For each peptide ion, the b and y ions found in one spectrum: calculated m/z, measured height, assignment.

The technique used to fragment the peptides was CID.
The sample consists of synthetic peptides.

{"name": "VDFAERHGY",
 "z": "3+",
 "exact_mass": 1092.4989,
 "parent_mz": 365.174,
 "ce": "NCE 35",
 "peakList": [[497.723, 100, "y8++"], [440.209, 85, "y7++"], [215.103, 12, "b2"], [266.635, 2, "y4++"], [239.103, 1, "y2"], [456.720, 1, "b8++"], [428.209, 1, "b7++"], [182.081, 1, "y1"], [732.342, 1, "y6"], [532.263, 1, "y4"], [661.305, 1, "y5"], [331.156, 1, "y5++"], [562.251, 1, "b5"], [376.162, 1, "y3"], [433.208, 1, "b4"], [718.352, 1, "b6"], [366.675, 1, "y6++"]]}

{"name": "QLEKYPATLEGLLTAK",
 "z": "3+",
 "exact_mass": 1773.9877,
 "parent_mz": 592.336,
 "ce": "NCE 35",
 "peakList": [[602.387, 100, "y6"], [731.430, 99, "y7"], [767.430, 48, "y14++"], [844.514, 27, "y8"], [557.329, 23, "y11++"], [945.562, 20, "y9"], [432.282, 19, "y4"], [422.761, 19, "y8++"], [473.284, 18, "y9++"], [319.198, 17, "y3"], [522.790, 16, "b9++"], [545.366, 13, "y5"], [728.906, 11, "b13++"], [823.972, 10, "y15++"], [672.364, 9, "b12++"], [702.909, 8, "y13++"], [830.441, 8, "b7"], [508.803, 7, "y10++"], [638.861, 7, "y12++"], [662.351, 7, "b5"], [615.822, 6, "b11++"], [779.430, 6, "b14++"], [759.404, 6, "b6"], [931.488, 5, "b8"], [466.248, 4, "b8++"], [242.150, 4, "b2"], [218.150, 4, "y2"], [1016.599, 3, "y10"], [415.724, 3, "b7++"], [366.219, 3, "y7++"], [1113.651, 1, "y11"], [1044.572, 1, "b9"], [380.205, 1, "b6++"], [273.186, 1, "y5++"], [1276.715, 1, "y12"], [250.147, 1, "b4++"], [1343.721, 1, "b12"], [1173.615, 1, "b10"]]}

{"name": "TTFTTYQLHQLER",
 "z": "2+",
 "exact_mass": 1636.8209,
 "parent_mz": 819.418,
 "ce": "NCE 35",
 "peakList": [[682.363, 100, "y5"], [718.370, 76, "y11++"], [923.506, 65, "y7"], [1086.569, 64, "y8"], [795.447, 56, "y6"], [545.304, 46, "y4"], [1187.617, 37, "y9"], [1093.531, 26, "b9"], [644.836, 20, "y10++"], [1288.664, 19, "y10"], [1221.590, 18, "b10"], [417.246, 16, "y3"], [1463.717, 15, "b12"], [594.312, 14, "y9++"], [768.894, 12, "y12++"], [1334.674, 9, "b11"], [956.472, 9, "b8"], [1435.733, 8, "y11"], [304.162, 7, "y2"], [543.788, 7, "y8++"], [843.388, 3, "b7"], [451.219, 3, "b4"], [715.330, 3, "b6"], [552.266, 2, "b5"], [350.171, 1, "b3"], [398.227, 1, "y6++"], [732.362, 1, "b12++"], [462.257, 1, "y7++"], [547.269, 1, "b9++"], [611.299, 1, "b10++"], [667.841, 1, "b11++"], [1536.781, 1, "y12"]]}

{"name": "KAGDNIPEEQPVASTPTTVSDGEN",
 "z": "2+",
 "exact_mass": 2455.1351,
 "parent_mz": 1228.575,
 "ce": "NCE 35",
 "peakList": [[1082.511, 100, "b10"], [1537.749, 91, "b15"], [919.400, 71, "y9"], [1374.638, 69, "y14"], [1278.632, 59, "b12"], [1857.835, 57, "y18"], [1349.670, 56, "b13"], [599.315, 44, "b6"], [1436.702, 34, "b14"], [1935.966, 29, "b19"], [1178.517, 29, "y12"], [954.453, 28, "b9"], [1020.448, 26, "y10"], [1107.480, 22, "y11"], [1162.548, 20, "b23++"], [1502.697, 13, "y15"], [1179.564, 12, "b11"], [521.184, 11, "y5"], [1069.516, 10, "b21++"], [968.487, 9, "b19++"], [1735.850, 8, "b17"], [1836.897, 7, "b18"], [825.410, 7, "b8"], [620.252, 5, "y6"], [769.378, 5, "b15++"], [1631.740, 5, "y16"], [721.300, 5, "y7"], [1012.003, 4, "b20++"], [486.231, 3, "b5"], [372.188, 2, "b4"], [1277.586, 2, "y13"], [1970.919, 2, "y19"], [822.348, 2, "y8"], [918.952, 1, "b18++"], [434.152, 1, "y4"], [1760.782, 1, "y17"], [696.367, 1, "b7"], [868.429, 1, "b17++"], [1634.802, 1, "b16"], [675.338, 1, "b13++"]]}

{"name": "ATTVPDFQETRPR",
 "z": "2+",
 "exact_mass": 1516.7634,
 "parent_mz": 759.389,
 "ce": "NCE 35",
 "peakList": [[467.249, 100, "y7++"], [573.289, 36, "y9++"], [1145.570, 32, "y9"], [933.490, 25, "y7"], [529.320, 19, "y4"], [673.347, 15, "y11++"], [658.363, 11, "y5"], [1246.606, 9, "b11"], [723.870, 8, "y12++"], [373.208, 8, "b4"], [272.172, 7, "y2"], [622.823, 7, "y10++"], [585.288, 4, "b6"], [786.422, 4, "y6"], [732.356, 4, "b7"], [989.457, 4, "b9"], [672.333, 3, "b12++"], [393.714, 3, "y6++"], [428.273, 2, "y3"], [1048.517, 2, "y8"], [1343.659, 2, "b12"], [274.140, 1, "b3"], [623.807, 1, "b11++"], [470.261, 1, "b5"], [524.762, 1, "y8++"], [860.415, 1, "b8"], [1090.505, 1, "b10"], [1345.686, 1, "y11"], [1244.638, 1, "y10"], [1446.734, 1, "y12"]]}

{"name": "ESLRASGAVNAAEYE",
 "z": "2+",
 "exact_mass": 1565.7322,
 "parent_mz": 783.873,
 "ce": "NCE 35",
 "peakList": [[710.347, 100, "b14++"], [1256.623, 73, "b13"], [871.463, 67, "b9"], [628.815, 60, "b13++"], [701.358, 55, "b7"], [1127.580, 52, "b12"], [696.284, 50, "y6"], [311.124, 49, "y2"], [1056.543, 44, "b11"], [985.506, 20, "b10"], [644.336, 18, "b6"], [511.203, 15, "y4"], [564.294, 14, "b12++"], [582.241, 11, "y5"], [772.395, 10, "b8"], [528.775, 10, "b11++"], [440.166, 9, "y3"], [923.411, 9, "y9"], [557.304, 8, "b5"], [486.267, 7, "b4"], [1010.443, 7, "y10"], [795.352, 6, "y7"], [675.836, 6, "y13++"], [1081.480, 6, "y11"], [719.352, 5, "y14++"], [493.257, 5, "b10++"], [1237.581, 3, "y12"], [866.389, 3, "y8"], [1419.686, 1, "b14"], [619.294, 1, "y12++"], [436.235, 1, "b9++"], [1350.665, 1, "y13"], [330.166, 1, "b3"], [351.182, 1, "b7++"], [1437.697, 1, "y14"]]}

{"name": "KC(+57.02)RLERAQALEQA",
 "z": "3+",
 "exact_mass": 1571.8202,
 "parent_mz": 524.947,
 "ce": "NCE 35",
 "peakList": [[678.364, 100, "b11++"], [742.394, 50, "b12++"], [613.843, 39, "b10++"], [687.361, 8, "b5"], [722.870, 7, "y12++"], [557.301, 7, "b9++"], [508.262, 5, "y9++"], [558.318, 5, "b4"], [218.114, 4, "y2"], [443.741, 3, "y8++"], [422.235, 1, "b6++"], [460.240, 1, "y4"], [344.184, 1, "b5++"], [347.156, 1, "y3"], [223.121, 1, "b3++"], [642.855, 1, "y11++"], [531.277, 1, "y5"], [886.474, 1, "y8"], [659.336, 1, "y6"], [730.373, 1, "y7"], [445.234, 1, "b3"], [289.133, 1, "b2"], [279.663, 1, "b4++"], [843.462, 1, "b6"], [914.499, 1, "b7"], [1128.601, 1, "y10"], [1015.517, 1, "y9"]]}